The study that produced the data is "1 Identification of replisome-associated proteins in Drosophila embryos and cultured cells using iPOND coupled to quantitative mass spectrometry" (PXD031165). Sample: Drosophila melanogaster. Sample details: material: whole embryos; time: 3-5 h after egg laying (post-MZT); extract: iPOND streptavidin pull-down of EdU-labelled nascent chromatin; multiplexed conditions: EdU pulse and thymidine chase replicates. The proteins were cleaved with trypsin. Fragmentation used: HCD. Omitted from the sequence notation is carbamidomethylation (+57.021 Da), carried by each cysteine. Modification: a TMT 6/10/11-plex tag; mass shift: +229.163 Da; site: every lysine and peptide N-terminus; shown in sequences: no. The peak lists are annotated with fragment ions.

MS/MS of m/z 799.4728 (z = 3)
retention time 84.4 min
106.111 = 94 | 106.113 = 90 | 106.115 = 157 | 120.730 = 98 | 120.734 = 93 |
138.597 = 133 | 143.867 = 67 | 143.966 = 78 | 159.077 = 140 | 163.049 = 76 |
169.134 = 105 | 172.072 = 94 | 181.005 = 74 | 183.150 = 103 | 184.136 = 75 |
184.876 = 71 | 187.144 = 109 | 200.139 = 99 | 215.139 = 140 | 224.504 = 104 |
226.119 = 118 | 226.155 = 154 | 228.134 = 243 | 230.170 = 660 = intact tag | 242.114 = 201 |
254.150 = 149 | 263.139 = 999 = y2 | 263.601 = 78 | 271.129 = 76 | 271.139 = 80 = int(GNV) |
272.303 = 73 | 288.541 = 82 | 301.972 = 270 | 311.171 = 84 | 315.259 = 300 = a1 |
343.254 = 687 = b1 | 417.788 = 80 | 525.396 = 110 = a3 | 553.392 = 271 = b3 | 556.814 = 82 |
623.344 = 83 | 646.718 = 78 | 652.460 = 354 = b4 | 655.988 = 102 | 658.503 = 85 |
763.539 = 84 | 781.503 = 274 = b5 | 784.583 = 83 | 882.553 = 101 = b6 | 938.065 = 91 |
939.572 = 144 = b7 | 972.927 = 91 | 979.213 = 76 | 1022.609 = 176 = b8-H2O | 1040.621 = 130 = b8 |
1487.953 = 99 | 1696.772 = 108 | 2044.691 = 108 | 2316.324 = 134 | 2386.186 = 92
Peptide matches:
* IPLVETGTLGTLGNVQVIVPF (prob. 90%)
Monoisotopic mass: 2395.3929 Da
Share of listed intensity explained: 46%
Bond coverage: 8 of 20
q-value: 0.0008
Species: Drosophila melanogaster
Neutral mass: 2395.397 Da
Peptide ends: one end was not made by the enzyme
Order taken from the database: P2-L3, L9-V19, P20-F21